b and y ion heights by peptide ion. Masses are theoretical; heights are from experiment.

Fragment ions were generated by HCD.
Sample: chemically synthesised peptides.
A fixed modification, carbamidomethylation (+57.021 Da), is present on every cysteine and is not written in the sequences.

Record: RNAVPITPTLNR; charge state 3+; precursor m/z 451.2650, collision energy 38
175.119	210	y1
221.132	100	b4^2+
269.658	50	b5^2+
271.151	50	b2
289.162	60	y2
300.677	130	y5^2+
342.188	440	b3
351.201	10	y6^2+
402.246	160	y3
441.257	999	b4
503.294	350	y4
538.310	70	b5
600.346	779	y5
651.394	290	b6
701.394	130	y6
752.441	40	b7
814.478	20	y7
911.531	20	y8

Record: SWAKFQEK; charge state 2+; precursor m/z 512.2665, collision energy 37
147.113	180	y1
274.119	689	b2
276.155	100	y2
340.192	20	y5^2+
345.156	70	b3
375.711	50	y6^2+
404.214	190	y3
468.751	100	y7^2+
473.251	10	b4
551.282	669	y4
620.319	50	b5
679.377	370	y5
748.378	20	b6
750.414	999	y6
936.494	20	y7

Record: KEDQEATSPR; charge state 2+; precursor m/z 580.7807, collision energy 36
175.119	104	y1
258.145	94	b2
272.172	167	y2
359.204	73	y3
373.172	94	b3
460.251	187	y4
531.289	447	y5
660.331	416	y6
788.390	572	y7
903.417	999	y8
1032.459	968	y9

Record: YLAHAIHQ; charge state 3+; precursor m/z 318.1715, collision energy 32
147.076	809	y1
284.135	999	y2
303.161	619	y5^2+
338.680	260	y6^2+
395.222	60	y7^2+
397.219	180	y3
468.257	390	y4
485.251	100	b4
556.288	70	b5
605.315	150	y5
676.353	60	y6